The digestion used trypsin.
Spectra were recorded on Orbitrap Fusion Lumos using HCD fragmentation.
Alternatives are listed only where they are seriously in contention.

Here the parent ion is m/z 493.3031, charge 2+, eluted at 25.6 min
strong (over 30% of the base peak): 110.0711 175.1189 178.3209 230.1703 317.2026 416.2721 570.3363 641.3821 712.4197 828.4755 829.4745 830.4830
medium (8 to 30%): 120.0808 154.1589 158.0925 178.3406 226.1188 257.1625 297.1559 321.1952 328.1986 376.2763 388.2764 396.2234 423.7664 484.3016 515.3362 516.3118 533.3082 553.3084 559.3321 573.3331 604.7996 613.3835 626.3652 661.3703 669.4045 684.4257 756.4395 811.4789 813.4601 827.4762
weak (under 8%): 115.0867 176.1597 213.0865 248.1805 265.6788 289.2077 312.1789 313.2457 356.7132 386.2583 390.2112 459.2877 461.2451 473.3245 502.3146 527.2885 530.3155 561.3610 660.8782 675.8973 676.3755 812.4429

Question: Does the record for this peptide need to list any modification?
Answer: Yes, the peptide is modified: a TMT 6/10/11-plex tag on the N-terminus.

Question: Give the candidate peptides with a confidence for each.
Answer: [+229.1629]-SVPQAVR
Reliability: confident

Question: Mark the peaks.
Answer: y1-NH3 158.0925 | y1 175.1189 | intact tag 230.1703 | y2-NH3 257.1625 | a1 289.2077 | PQA internal 297.1559 | b1 317.2026 | y3-NH3 328.1986 | a2 388.2764 | VPQA internal 396.2234 | b2 416.2721 | parent-H2O^2 484.3016 | y5-NH3 553.3084 | y5 570.3363 | a4 613.3835 | b4 641.3821 | y6 669.4045 | a5 684.4257 | b5 712.4197

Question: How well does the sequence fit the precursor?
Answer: Calculated m/z 493.3032 implies an error of -0.3 ppm.

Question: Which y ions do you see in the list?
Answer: y1, y5 and y6.